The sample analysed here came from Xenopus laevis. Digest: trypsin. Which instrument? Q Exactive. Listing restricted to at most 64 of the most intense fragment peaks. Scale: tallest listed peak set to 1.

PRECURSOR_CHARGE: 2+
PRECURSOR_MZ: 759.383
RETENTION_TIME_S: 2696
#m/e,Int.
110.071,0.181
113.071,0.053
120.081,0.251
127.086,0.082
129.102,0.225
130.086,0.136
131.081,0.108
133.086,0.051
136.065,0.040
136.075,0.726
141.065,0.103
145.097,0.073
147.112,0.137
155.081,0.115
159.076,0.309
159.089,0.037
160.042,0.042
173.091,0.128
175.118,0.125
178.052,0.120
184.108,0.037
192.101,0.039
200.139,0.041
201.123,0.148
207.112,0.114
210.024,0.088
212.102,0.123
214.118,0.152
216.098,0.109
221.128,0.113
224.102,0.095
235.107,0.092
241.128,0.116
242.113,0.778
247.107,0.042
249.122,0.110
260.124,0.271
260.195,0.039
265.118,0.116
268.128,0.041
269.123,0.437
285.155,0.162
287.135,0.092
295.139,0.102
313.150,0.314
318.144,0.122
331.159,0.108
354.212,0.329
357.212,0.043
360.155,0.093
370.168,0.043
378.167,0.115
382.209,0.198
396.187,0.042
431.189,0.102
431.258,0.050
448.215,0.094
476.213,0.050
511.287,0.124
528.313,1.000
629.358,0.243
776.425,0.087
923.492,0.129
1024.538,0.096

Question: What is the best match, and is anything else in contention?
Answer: TGTAYTFFTPGNIK
Conf.: near certain, 99%
Next best: none

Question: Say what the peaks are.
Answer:
- 528.31: y5
- 242.11: b3-18
- 136.08: imm(Y)
- 269.12: internal-PGN
- 313.15: b4-18
- 159.08: b2
- 260.12: b3
- 120.08: imm(F)
- 629.36: y6
- 129.10: y1-18
- 382.21: internal-PGNI
- 285.16: internal-GNI
- 147.11: y1
- 130.09: y1-17
- 923.49: y8
- 173.09: internal-TA
- 511.29: y5-17
- 265.12: internal-YT
- 155.08: internal-PG
- 207.11: internal-AY-28
- 221.13: internal-TF-28
- 249.12: internal-TF
- 331.16: b4
- 131.08: a2
- 141.07: b2-18
- 1024.54: y9
- 235.11: internal-AY
- 776.43: y7
- 127.09: internal-PG-28
- 145.10: internal-TA-28
- 476.21: b5-18
- 431.26: y4
- 370.17: internal-TPGN
- 357.21: y3-17
- 396.19: internal-TFF
- 247.11: internal-YT-18
- 260.20: y2

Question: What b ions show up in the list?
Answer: b2, b3 and b4.

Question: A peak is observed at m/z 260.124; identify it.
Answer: m/z: 260.124 | Ion: b3 | Description: the first 3 residues (TGT), charge 1+